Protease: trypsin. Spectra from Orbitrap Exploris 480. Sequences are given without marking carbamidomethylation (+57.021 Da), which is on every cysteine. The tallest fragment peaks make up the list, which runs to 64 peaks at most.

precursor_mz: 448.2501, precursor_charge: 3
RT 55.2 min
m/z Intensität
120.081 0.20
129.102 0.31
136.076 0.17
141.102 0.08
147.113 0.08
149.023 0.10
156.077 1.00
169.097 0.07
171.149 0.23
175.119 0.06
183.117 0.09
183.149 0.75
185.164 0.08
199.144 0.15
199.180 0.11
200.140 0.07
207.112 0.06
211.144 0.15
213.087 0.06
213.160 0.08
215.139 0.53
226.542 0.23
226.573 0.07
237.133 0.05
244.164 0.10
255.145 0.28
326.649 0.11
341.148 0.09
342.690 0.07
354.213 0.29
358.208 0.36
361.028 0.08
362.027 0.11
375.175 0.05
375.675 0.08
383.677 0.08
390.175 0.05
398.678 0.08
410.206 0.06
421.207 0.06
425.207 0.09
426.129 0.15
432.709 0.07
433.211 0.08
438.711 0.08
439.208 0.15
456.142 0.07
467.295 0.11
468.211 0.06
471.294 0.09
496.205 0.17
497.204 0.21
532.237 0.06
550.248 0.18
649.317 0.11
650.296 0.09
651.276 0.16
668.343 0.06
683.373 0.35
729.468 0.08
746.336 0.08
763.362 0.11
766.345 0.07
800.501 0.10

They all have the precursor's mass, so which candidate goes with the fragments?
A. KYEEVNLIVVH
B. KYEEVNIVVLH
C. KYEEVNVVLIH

A, i.e. KYEEVNLIVVH.

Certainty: 99%
Ion assignments:
- y1, 156.077
- y3, 354.213
- y2, 255.145
- b4, 550.248
- imm. Y, 136.076
- y4, 467.295
- b5, 649.317
- b6, 763.362
- b6-NH3, 746.336
- b4-H2O, 532.237
- b3, 421.207
- y2-H2O, 237.133